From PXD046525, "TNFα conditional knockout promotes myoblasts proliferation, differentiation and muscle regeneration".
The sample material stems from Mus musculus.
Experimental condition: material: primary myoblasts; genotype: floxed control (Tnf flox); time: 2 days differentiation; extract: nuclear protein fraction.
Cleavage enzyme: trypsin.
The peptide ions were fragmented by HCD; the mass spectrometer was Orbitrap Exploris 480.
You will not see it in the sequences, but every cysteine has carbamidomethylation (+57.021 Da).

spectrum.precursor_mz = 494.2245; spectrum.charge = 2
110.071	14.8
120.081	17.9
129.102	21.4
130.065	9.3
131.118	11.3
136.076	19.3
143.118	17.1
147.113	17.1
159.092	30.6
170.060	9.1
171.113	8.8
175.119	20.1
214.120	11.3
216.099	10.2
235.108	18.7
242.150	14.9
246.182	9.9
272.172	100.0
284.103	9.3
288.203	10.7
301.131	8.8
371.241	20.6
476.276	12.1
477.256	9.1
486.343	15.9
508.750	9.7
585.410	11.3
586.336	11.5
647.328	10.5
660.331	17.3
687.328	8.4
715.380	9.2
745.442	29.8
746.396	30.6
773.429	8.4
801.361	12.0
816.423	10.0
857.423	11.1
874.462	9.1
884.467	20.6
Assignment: WNNWDPR
Conf.: 0.99
Competing matches: none
Monoisotopic mass: 986.4359 Da | Share of listed intensity explained: 29% | Bond coverage: 4 of 6 | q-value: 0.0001 | Source protein: Protein PRRC2B (Prrc2b, Q7TPM1) | Species: Mus musculus | Order taken from the database: N3-D5
Assigned peaks:
159.092	immonium W
175.119	y1
272.172	y2
284.103	b2-NH3
301.131	b2
687.328	y5
801.361	y6